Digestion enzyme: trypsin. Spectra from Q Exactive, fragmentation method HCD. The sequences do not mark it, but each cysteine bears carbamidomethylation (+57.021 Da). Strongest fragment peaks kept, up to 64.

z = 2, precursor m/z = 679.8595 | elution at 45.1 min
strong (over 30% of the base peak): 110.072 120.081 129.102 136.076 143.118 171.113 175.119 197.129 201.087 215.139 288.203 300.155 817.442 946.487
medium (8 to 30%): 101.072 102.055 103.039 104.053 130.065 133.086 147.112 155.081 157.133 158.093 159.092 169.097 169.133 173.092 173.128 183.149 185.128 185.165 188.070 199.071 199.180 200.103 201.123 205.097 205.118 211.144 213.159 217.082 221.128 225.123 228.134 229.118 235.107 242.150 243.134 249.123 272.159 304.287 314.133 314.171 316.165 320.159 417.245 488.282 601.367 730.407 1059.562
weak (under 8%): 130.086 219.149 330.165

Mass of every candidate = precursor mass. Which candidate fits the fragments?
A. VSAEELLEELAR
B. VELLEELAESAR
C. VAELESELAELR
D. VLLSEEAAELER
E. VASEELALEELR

Best fit: C

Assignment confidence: very high, 99%
Marked peaks: y1 = 175.119, y2 = 288.203, y3 = 417.245, y4 = 488.282, y5 = 601.367, y6 = 730.407, y7 = 817.442, y8 = 946.487, y9 = 1059.562, b2 = 171.113, b3 = 300.155, y1-NH3 = 158.093, a2 = 143.118, a3 = 272.159, internal-AEL = 314.171, internal-LES = 330.165, imm. E = 102.055